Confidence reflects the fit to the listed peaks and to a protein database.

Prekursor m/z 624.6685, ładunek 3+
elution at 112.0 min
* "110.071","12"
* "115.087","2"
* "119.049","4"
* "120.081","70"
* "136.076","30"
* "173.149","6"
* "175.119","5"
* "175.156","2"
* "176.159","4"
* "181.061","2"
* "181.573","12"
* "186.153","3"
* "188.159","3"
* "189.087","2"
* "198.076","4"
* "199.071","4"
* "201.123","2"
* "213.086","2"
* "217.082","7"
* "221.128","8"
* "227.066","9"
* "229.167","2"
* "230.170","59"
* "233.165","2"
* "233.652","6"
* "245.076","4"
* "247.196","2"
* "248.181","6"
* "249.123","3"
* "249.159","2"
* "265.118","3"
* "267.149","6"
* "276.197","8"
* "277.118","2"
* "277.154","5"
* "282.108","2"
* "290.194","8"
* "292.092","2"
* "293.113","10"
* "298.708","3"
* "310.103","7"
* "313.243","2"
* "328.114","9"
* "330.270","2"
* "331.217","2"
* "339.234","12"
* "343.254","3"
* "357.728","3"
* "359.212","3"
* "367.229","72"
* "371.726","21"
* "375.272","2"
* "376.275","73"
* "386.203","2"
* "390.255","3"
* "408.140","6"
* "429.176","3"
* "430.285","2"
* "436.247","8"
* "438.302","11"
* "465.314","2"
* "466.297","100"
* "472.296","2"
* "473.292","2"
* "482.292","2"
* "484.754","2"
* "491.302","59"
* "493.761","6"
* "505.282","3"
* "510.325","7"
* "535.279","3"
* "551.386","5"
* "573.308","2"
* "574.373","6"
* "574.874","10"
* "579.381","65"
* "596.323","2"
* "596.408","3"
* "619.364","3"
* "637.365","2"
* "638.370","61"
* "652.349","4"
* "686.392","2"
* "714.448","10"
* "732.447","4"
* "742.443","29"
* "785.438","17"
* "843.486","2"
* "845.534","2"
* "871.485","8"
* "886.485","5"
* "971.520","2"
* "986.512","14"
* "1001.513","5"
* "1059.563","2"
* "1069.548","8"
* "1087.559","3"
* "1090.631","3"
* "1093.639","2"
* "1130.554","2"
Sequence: no confident match
Measured neutral mass: 1870.984 Da

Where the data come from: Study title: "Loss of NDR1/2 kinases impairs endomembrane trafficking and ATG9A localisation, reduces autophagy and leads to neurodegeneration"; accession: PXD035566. The specimen is from Mus musculus. Hippocampus lysis, trypsin digestion, TMT 10-plex labelling, pooling, C18 cleanup, sequential TiO2/Fe-NTA phosphoenrichment (flow-through for total proteome), high-pH reversed-phase fractionation; DDA on Orbitrap Eclipse with HCD MS2 or SPS MS3. Experimental condition: strain: C57BL/6J background; material: hippocampus; time: postnatal day 20; extract: total proteome (phospho-enrichment flow-through), high-pH reversed-phase fraction; tmt mix: 5 control and 5 Ndr1/2 double knockout hippocampi; fraction: high-pH fraction 4. Digestion: trypsin. Peptides were fragmented with HCD and the spectra were recorded on Orbitrap Eclipse.